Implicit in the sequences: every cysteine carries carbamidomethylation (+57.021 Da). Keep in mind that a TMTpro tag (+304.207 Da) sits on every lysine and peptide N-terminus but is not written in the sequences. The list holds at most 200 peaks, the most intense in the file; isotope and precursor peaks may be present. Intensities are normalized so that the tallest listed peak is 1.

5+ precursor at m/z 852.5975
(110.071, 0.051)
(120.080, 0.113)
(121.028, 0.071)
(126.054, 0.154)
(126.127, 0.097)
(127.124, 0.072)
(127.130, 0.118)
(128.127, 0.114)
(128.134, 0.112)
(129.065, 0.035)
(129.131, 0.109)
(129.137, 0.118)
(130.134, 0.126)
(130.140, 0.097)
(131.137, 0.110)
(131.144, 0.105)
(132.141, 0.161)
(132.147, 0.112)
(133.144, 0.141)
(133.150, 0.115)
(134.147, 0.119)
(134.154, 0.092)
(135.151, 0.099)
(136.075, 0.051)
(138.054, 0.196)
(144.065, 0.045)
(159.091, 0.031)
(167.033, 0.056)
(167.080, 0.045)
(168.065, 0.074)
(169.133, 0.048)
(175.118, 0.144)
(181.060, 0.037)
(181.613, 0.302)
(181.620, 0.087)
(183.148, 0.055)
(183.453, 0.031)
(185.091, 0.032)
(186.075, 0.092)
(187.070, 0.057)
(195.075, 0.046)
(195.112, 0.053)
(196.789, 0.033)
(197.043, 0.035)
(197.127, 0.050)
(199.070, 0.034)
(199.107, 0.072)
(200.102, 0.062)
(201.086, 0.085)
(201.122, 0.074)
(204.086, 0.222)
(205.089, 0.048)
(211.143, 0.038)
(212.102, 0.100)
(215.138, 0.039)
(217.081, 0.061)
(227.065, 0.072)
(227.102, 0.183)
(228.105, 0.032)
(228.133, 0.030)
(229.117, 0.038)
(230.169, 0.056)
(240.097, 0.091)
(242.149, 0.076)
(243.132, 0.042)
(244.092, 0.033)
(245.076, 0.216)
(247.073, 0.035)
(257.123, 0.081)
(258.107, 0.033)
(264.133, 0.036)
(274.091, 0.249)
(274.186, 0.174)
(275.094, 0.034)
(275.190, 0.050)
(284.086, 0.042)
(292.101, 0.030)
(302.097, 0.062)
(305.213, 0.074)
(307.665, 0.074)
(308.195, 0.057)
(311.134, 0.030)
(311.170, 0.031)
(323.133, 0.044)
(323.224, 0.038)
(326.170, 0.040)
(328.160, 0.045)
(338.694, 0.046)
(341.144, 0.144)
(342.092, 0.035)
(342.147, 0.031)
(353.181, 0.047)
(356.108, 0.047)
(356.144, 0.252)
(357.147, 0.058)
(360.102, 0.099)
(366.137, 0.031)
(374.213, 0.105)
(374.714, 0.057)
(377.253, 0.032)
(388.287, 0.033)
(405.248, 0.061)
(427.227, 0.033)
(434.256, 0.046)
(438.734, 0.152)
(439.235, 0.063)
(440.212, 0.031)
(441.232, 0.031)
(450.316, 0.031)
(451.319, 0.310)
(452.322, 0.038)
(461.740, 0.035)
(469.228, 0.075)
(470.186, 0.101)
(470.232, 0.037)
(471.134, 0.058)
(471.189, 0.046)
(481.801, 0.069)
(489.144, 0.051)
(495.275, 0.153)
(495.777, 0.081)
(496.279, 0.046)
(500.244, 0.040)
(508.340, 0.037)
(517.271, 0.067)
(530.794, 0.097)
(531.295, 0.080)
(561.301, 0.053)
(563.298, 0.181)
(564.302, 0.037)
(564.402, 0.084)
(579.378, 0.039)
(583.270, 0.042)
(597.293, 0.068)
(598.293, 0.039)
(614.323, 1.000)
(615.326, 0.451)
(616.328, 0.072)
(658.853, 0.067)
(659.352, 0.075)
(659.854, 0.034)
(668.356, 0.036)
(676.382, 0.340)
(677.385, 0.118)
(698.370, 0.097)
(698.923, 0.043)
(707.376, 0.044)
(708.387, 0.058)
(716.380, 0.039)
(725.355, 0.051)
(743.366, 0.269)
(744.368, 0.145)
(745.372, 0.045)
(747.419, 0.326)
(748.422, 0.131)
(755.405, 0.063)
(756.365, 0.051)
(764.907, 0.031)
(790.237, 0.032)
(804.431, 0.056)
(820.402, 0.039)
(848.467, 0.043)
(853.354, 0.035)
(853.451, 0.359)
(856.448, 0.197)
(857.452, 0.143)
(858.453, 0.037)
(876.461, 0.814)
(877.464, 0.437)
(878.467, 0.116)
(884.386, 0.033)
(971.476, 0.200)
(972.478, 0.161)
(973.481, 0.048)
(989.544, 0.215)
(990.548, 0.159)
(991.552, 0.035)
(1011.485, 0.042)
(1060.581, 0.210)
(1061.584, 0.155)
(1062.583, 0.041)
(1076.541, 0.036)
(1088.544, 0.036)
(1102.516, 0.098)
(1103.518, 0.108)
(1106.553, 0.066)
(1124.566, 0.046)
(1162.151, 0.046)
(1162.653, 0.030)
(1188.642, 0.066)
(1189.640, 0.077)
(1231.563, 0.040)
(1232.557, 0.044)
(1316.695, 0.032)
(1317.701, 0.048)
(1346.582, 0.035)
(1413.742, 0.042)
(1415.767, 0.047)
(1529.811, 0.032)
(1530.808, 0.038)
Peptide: EELAELAQQVNPEEIQLGEDEDEDEMDLEPNEVR 99%
Chemical formula: C171[13C]7H281N43[15N]2O73S
Monoisotopic mass: 4257.9556 Da
Mass error: -1.0 ppm
Explained intensity: 66%
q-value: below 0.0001
Organism: Homo sapiens
Residues the ladder does not order: P12-E23, N31-E32
Marked peaks:
mz,ion
175.118,y1
274.186,y2
517.271,y4
614.323,y5
307.665,y5²⁺
743.366,y6
856.448,y7
971.476,y8
1102.516,y9
1231.563,y10
1346.582,y11
434.256,b1
563.298,b2
676.382,b3
747.419,b4
876.461,b5
989.544,b6
1060.581,b7
1188.642,b8
1316.695,b9
1415.767,b10
1529.811,b11
500.244,y4-NH3
597.293,y5-NH3
725.355,y6-H2O
848.467,a5
187.070,internal GE
199.107,internal PE-CO
200.102,internal AQ
201.086,internal AE
201.122,internal DL-CO
212.102,internal NP
215.138,internal EL-CO
217.081,internal ED-CO
227.065,internal ED-H2O
227.102,internal PE
228.133,internal QV
229.117,internal DL
242.149,internal IQ
243.132,internal EL
244.092,internal NE
245.076,internal ED
247.073,internal MD
257.123,internal QQ
284.086,internal GED-H2O
302.097,internal GED
311.170,internal VNP
323.133,internal NPE-H2O
328.160,internal AQQ
341.144,internal NPE
342.092,internal DED-H2O
356.144,internal PEE
360.102,internal DED
427.227,internal AQQV
440.212,internal VNPE
469.228,internal PEEI
470.186,internal NPEE
470.232,internal QQVN
489.144,internal EDED
305.213,cleaved tag
126.127,reporter
127.124,reporter
127.130,reporter
128.127,reporter
128.134,reporter
129.131,reporter
129.137,reporter
130.134,reporter
130.140,reporter
131.137,reporter
131.144,reporter
132.141,reporter
132.147,reporter
133.144,reporter
133.150,reporter
134.147,reporter
134.154,reporter
135.151,reporter
228.105,internal PE iso1
275.190,y2 iso1
342.147,internal NPE iso1
357.147,internal PEE iso1
471.189,internal NPEE iso1
564.302,b2 iso1
598.293,y5-NH3 iso1
615.326,y5 iso1
616.328,y5 iso2
677.385,b3 iso1
744.368,y6 iso1
745.372,y6 iso2
748.422,b4 iso1
857.452,y7 iso1
858.453,y7 iso2
877.464,b5 iso1
878.467,b5 iso2
972.478,y8 iso1
973.481,y8 iso2
990.548,b6 iso1
991.552,b6 iso2
1061.584,b7 iso1
1062.583,b7 iso2
1103.518,y9 iso1
1189.640,b8 iso1
1232.557,y10 iso1
1317.701,b9 iso1
1530.808,b11 iso1

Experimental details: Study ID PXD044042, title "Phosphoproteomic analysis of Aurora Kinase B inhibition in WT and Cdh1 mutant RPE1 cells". Organism of origin: Homo sapiens. The sample: strain: RPE1; material: cells; tmt mix: wild type and Cdh1 mutant, barasertib and untreated. The protease used was trypsin. The spectra come from Orbitrap Eclipse, and fragmentation was by HCD.